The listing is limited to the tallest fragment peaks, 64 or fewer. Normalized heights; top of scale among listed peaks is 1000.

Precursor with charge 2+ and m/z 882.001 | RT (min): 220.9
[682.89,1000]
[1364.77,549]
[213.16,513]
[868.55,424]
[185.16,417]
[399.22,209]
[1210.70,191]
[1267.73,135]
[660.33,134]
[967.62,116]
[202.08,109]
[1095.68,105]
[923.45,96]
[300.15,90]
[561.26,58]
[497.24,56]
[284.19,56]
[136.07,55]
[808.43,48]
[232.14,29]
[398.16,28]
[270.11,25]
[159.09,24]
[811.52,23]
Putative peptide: VLADPGN(+0.98)GAVGPVLELLK
How sure: almost certain
Modifications: deamidation on N7 | Chemical formula: C80H135N19O25 | Monoisotopic mass: 1761.9877 Da | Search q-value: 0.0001 | Stretches of unproven order: V1-L2, G8-A9, P12-K18
What each peak is:
y7: 811.52
y8 +G: 868.55
y9 +V: 967.62
y11 +GA: 1095.68
y12 +N(+0.98): 1210.70
y13 +G: 1267.73
y14 +P: 1364.77
y14 2+: 682.89
b2 +VL: 213.16
b3 +A: 284.19
b4 +D: 399.22
a2: 185.16
int(DPG): 270.11
int(LAD): 300.15
int(PGN(+0.98)GA): 398.16
int(PGN(+0.98)GAV): 497.24

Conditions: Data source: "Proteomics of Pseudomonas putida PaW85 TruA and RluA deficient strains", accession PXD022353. Sample: Pseudomonas putida KT2440. Recorded for this sample: strain: PaW85 (KT2440 isogenic); material: whole cells; genotype: wild type; medium: M9 glucose + casamino acids; time: mid-log phase. Protease: trypsin. Source instrument: LTQ Orbitrap XL.